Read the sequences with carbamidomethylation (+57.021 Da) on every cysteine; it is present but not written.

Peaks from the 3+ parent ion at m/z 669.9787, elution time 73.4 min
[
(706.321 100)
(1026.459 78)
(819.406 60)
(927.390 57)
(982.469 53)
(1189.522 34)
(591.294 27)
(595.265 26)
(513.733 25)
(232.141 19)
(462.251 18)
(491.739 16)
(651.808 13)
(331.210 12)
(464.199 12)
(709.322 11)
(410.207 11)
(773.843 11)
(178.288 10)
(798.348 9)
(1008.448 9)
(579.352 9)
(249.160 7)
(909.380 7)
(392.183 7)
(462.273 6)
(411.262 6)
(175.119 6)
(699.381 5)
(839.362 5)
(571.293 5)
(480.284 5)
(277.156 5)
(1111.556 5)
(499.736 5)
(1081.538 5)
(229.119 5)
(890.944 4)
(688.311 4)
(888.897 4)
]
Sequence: ELHGMTEEVYLDEMVGR
Probability correct: 0.99
Modified residues: none
Matched intensity: 92%
Bond coverage: 10 of 16
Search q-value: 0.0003
Explained peaks:
m/z 175.12: y1
m/z 229.12: int EV
m/z 232.14: y2
m/z 249.16: int YL-CO
m/z 277.16: int YL
m/z 331.21: y3
m/z 392.18: int EVY
m/z 410.21: y7^2
m/z 462.25: y4
m/z 464.20: b8^2
m/z 491.74: y8^2
m/z 513.73: b9^2
m/z 591.29: y5
m/z 595.27: b10^2
m/z 651.81: b11^2
m/z 688.31: y6-H2O
m/z 706.32: y6
m/z 709.32: b12^2
m/z 773.84: b13^2
m/z 798.35: b7
m/z 819.41: y7
m/z 839.36: b14^2
m/z 888.90: b15^2
m/z 909.38: b8-H2O
m/z 927.39: b8
m/z 982.47: y8
m/z 1008.45: b9-H2O
m/z 1026.46: b9
m/z 1081.54: y9
m/z 1189.52: b10

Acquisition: The sample under study is from Escherichia coli. The sample: fraction: peptide SEC fraction 10. The proteins were cleaved with trypsin. Data were collected with HCD fragmentation on Orbitrap Fusion Lumos.